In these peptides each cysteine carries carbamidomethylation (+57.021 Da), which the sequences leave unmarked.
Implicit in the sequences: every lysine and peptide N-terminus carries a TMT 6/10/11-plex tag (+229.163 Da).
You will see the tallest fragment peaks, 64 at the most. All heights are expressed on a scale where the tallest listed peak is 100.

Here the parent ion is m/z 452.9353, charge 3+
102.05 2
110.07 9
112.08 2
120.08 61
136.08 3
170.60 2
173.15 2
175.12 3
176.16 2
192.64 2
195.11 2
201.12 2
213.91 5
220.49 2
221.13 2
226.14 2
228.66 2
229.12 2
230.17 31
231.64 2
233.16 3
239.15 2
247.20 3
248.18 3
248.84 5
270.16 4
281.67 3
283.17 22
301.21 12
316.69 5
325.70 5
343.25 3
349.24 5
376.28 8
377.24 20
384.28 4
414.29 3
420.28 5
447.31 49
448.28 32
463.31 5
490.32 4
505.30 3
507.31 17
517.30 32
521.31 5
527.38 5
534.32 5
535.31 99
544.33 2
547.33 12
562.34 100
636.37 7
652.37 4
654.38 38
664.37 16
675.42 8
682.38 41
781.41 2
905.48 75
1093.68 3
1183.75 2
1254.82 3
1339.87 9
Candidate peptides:
1. FASFLDAK [70%]
2. other [30%]
Measured neutral mass: 1355.784 Da
Annotated peaks: Imm-F (120.08), internal-LD-CO (201.12), internal-LD (229.12), whole tag (230.17), y3^2 (281.67), a1 (349.24), y1 (376.28), b1 (377.24), a2 (420.28), y2 (447.31), b2 (448.28), a3 (507.31), b3-H2O (517.30), b3 (535.31), y3-H2O (544.33), y3 (562.34), a4 (654.38), b4-H2O (664.37), y4 (675.42), b4 (682.38)

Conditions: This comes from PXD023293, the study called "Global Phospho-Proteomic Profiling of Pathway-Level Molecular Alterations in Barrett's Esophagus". The sample analysed here came from Homo sapiens. Proteolysis: trypsin. Spectrometer: Q Exactive HF-X. Charge deconvolution was applied to those fragments whose charge was readable.